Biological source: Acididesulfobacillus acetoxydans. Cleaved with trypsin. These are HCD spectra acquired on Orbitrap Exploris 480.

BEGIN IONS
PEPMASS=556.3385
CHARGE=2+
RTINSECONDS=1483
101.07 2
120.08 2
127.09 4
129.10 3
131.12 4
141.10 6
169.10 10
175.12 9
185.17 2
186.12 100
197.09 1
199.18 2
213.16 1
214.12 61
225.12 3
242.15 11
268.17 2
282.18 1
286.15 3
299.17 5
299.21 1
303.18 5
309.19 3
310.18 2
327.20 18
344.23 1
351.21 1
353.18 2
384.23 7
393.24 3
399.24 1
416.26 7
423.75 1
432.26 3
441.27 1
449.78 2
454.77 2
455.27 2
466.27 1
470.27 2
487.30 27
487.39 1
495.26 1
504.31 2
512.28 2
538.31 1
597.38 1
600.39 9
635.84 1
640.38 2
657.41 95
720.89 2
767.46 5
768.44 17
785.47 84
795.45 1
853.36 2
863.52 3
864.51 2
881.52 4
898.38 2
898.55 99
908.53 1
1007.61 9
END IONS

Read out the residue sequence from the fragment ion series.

The precursor ion at m/z 556.3385 carries charge 2+, so its neutral mass is 1110.662 Da.

The y ions, taken from the C-terminus, build up from water plus a proton (19.018):
y1 175.12: +156.10 = R
y2 303.18: +128.06 = Q
y3 416.26: +113.08 = L/I
y4 487.30: +71.04 = A
y5 600.39: +113.09 = L/I
y6 657.41: +57.02 = G
y7 785.47: +128.06 = Q
y8 898.55: +113.08 = L/I
What is left from the last y ion to MH+: 213.12 = maybe G + R, or N + V; order not shown

The b ions, taken from the N-terminus, build up from a proton (1.007):
b2 214.12: +213.11 = maybe G + R, or N + V; order not shown
b3 327.20: +113.08 = L/I
b4 455.27: +128.07 = Q
b5 512.28: +57.01 = G

Reading, N- to C-terminus: [gap 213.11]LQGLALQR (unresolved stretches are given as masses). I and L are not distinguished.

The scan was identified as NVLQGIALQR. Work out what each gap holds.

213.11 = NV (calculated 213.111)
Total: 1110.651 Da calculated, 1110.662 Da from the precursor.

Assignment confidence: secure
Ions assigned: 175.12 [y1 +R], 303.18 [y2 +Q], 416.26 [y3 +L], 487.30 [y4 +A], 600.39 [y5 +I], 657.41 [y6 +G], 785.47 [y7 +Q], 393.24 [y7²⁺], 898.55 [y8 +L], 449.78 [y8²⁺], 214.12 [b2 +NV], 327.20 [b3 +L], 455.27 [b4 +Q], 512.28 [b5 +G], 286.15 [y2-NH3], 399.24 [y3-NH3], 470.27 [y4-NH3], 640.38 [y6-NH3], 768.44 [y7-NH3], 881.52 [y8-NH3], 441.27 [y8-NH3²⁺], 197.09 [b2-NH3], 309.19 [b3-H2O], 310.18 [b3-NH3], 495.26 [b5-NH3], 186.12 [a2], 299.21 [a3], 185.17 [internal VL-CO], 213.16 [internal VL], 242.15 [internal LQ], 299.17 [internal LQG], 101.07 [imm Q]